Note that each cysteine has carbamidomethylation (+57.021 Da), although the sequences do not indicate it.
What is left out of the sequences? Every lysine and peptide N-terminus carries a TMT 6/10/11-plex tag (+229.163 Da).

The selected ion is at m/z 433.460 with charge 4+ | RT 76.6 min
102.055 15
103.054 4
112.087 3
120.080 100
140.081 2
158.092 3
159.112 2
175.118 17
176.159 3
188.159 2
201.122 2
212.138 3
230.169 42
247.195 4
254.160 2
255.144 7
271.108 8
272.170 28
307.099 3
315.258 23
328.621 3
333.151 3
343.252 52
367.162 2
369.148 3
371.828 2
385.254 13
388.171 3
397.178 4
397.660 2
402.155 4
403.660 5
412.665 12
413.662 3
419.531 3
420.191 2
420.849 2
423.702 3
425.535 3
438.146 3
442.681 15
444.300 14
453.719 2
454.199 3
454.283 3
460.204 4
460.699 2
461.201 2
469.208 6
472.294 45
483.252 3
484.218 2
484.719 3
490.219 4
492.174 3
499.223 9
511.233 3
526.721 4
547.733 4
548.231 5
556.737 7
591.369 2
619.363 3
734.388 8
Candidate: LEFDISVCDLPR, carrying a calcium ion in place of two protons (+37.947 Da) at an undetermined site - probable
Neutral mass: 1729.811 Da
Identified fragments:
  175.118 y1
  272.170 y2
  385.254 y3
  442.681 y7++
  499.223 y8++
  556.737 y9++
  343.252 b1
  472.294 b2
  619.363 b3
  734.388 b4
  158.092 y1-NH3
  254.160 y2-H2O
  255.144 y2-NH3
  490.219 y8-H2O++
  547.733 y9-H2O++
  454.283 b2-H2O
  315.258 a1
  444.300 a2
  591.369 a3
  201.122 internal IS
  102.055 immonium E
  112.087 immonium R-NH3
  120.080 immonium F
  230.169 intact tag
  548.231 y9-H2O++ iso1

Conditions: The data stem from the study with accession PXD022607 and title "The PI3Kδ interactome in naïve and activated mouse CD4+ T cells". Organism: Mus musculus. The sample: material: CD4+ T cell blasts; extract: streptavidin affinity purification; mixed: p110δ-AviTag vs control pull-down, unstimulated vs TCR-stimulated. Cleaved with trypsin. These are HCD spectra acquired on Q Exactive Plus.